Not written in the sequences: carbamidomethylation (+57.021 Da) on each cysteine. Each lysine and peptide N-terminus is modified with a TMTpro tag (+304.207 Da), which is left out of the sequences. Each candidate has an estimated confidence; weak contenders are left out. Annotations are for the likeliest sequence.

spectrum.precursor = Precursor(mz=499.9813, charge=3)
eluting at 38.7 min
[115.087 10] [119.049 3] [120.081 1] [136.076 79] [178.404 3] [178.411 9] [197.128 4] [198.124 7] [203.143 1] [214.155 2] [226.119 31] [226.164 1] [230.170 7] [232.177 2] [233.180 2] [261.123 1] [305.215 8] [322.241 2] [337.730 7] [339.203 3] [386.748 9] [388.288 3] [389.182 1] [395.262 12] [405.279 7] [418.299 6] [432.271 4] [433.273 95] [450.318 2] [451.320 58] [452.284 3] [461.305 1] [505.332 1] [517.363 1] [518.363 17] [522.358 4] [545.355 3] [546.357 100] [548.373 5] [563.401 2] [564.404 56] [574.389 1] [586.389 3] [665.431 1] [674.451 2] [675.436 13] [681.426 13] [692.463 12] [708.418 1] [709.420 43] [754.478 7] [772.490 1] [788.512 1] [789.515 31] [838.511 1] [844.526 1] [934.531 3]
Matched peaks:
451.320  y1 +K
226.164  y1(2+)
564.404  y2 +L
692.463  y3 +Q
789.515  y4 +P
395.262  y4(2+)
433.273  b1 +Q
546.357  b2 +I
709.420  b3 +Y
934.531  b5 +PQ
674.451  y3-18
675.436  y3-17
772.490  y4-17
386.748  y4-17(2+)
405.279  a1
518.363  a2
681.426  a3
198.124  PQ-28 internal
226.119  PQ internal
261.123  YP internal
339.203  PQL internal
389.182  YPQ internal
136.076  imm(Y)
305.215  cleaved tag
Peptide call: QIYPQLK [almost certain]
PTMs: only the fixed ones; Theoretical neutral mass: 1496.9212 Da; Precursor error: +0.6 ppm; Intensity explained: 85%; Backbone bonds with an ion: 6 of 6; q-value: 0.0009; Protein: 3-hydroxyisobutyryl-CoA hydrolase, mitochondrial (HIBCH, Q6NVY1); Protein's organism: Homo sapiens; Observed mass: 1496.922 Da; Stretches of unproven order: none

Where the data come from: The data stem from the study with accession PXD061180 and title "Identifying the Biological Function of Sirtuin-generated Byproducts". Sample from Homo sapiens. Conditions of this sample: strain: HCT116; material: cell lysate; extract: soluble fraction after 48-58 °C heat gradient; multiplexed treatments: water control, O-acetyl-ADP-ribose, ADP-ribose, nicotinamide, NAD, AMP (1 mM each). Proteins were cut into peptides with trypsin. Setup: Orbitrap Fusion Lumos, HCD.